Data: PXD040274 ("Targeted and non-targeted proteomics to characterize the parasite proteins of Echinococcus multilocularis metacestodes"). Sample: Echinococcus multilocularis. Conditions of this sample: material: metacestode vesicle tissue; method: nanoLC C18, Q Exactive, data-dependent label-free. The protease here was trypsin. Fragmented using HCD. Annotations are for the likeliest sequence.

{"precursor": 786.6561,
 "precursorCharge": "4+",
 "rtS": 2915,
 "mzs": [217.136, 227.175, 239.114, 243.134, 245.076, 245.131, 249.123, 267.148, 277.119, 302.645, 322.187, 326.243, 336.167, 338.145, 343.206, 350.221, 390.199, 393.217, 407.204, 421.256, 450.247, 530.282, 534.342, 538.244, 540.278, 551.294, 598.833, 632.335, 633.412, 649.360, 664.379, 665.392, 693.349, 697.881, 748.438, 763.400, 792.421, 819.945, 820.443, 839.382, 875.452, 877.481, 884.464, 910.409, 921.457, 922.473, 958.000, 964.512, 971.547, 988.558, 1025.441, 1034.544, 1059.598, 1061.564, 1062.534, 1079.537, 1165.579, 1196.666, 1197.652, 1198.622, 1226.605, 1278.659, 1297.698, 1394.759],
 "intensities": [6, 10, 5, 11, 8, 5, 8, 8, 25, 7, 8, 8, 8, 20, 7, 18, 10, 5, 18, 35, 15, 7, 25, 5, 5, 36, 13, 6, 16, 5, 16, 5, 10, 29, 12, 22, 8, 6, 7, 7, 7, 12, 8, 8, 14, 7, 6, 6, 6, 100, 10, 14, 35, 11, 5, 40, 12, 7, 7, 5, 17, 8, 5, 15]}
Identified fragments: 326.24 [b3] | 393.22 [y3] | 530.28 [y4] | 693.35 [y5] | 792.42 [y6] | 921.46 [y7] | 1034.54 [y8] | 1165.58 [y9] | 1278.66 [y10]
Match: VLLLEQWNDRNENLQLMLEVYHFAR
Match confidence: 90%
Elemental formula: C142H219N39O40S | Explained intensity: 10% | Backbone bonds with an ion: 9 of 24 | Species: Echinococcus multilocularis | Precursor neutral mass: 3142.595 Da | Residues the ladder does not order: V1-L3, L4-Q15, F23-R25